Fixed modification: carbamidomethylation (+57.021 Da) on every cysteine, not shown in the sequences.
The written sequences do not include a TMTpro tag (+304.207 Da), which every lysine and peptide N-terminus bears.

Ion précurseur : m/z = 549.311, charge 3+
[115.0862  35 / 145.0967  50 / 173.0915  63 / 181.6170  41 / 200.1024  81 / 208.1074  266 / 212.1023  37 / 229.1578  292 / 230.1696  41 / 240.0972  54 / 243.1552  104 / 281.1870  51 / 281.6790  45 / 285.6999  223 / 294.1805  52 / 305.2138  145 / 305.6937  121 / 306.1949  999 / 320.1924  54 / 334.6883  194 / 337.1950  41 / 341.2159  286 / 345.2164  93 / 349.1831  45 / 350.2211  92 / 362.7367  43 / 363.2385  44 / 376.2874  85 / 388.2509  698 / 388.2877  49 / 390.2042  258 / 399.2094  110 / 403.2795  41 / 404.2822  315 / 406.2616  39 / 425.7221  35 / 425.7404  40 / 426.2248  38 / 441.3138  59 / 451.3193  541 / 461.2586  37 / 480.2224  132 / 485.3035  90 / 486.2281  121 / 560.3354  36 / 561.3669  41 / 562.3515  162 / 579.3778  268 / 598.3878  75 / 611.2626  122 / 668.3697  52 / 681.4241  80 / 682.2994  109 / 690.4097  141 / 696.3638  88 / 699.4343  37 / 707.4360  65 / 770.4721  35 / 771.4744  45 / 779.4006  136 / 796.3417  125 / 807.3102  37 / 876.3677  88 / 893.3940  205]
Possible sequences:
1. T(+79.97)PLTAAQQK 0.99
Explained intensity: 25% | Source protein: Protein capicua homolog (CIC, Q96RK0) | Residues: 472-480 | Protein's organism: Homo sapiens | Observed mass: 1644.911 Da
Fragment matches:
451.3193 y(1)
579.3778 y(2)
707.4360 y(3)
486.2281 b(1)
696.3638 b(3)
561.3669 y(2)-18
562.3515 y(2)-17
281.6790 y(2)-17^2
690.4097 y(3)-17
485.3035 b(2)-98
598.3878 b(3)-98
699.4343 b(4)-98
779.4006 b(4)-18
770.4721 b(5)-98
668.3697 a(3)
305.2138 cleaved tag

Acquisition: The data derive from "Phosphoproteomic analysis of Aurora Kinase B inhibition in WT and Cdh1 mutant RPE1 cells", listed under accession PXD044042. Species sampled: Homo sapiens. Recorded for this sample: strain: RPE1; material: cells; tmt mix: wild type and Cdh1 mutant, barasertib and untreated. The proteins had been digested by trypsin. Tandem mass spectra were obtained on Orbitrap Eclipse by means of HCD fragmentation.